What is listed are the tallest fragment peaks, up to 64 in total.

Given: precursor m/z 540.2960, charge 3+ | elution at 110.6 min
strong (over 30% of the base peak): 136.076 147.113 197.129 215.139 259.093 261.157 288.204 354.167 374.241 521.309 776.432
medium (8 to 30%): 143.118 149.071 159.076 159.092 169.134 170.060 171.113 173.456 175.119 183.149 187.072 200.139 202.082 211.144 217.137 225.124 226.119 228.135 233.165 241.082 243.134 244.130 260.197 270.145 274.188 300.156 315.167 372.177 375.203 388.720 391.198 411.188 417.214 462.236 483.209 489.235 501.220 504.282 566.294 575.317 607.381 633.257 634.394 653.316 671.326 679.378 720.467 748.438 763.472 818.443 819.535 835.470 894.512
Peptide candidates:
1. ELEELGLSNIFINK, high
Mods: none
Chemical formula: C73H119N17O24
Calculated mass: 1617.8614 Da
Precursor mass error: +3.0 ppm
Intensity explained: 38%
Cleavages seen: 11 of 13
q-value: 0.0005
From protein: Peptidase T (pepT, P58794)
Residues: 46-59
Organism: Fusobacterium nucleatum
Neutral mass: 1617.866 Da
Residues the ladder does not order: E1-L2, L5-G6
Annotated peaks: 147.113 [y1], 261.157 [y2], 374.241 [y3], 521.309 [y4], 634.394 [y5], 748.438 [y6], 835.470 [y7], 243.134 [b2], 372.177 [b3], 501.220 [b4], 671.326 [b6], 244.130 [y2-NH3], 504.282 [y4-NH3], 818.443 [y7-NH3], 225.124 [b2-H2O], 354.167 [b3-H2O], 483.209 [b4-H2O], 653.316 [b6-H2O], 215.139 [a2], 300.156 [ELG internal], 315.167 [LSN internal], 375.203 [NIF internal], 462.236 [SNIF internal]

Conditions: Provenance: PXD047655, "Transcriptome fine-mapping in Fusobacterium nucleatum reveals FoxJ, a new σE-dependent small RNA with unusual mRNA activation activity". The origin of the sample is Fusobacterium nucleatum subsp. nucleatum ATCC 23726. Digestion: trypsin. Setup: Orbitrap Fusion, HCD.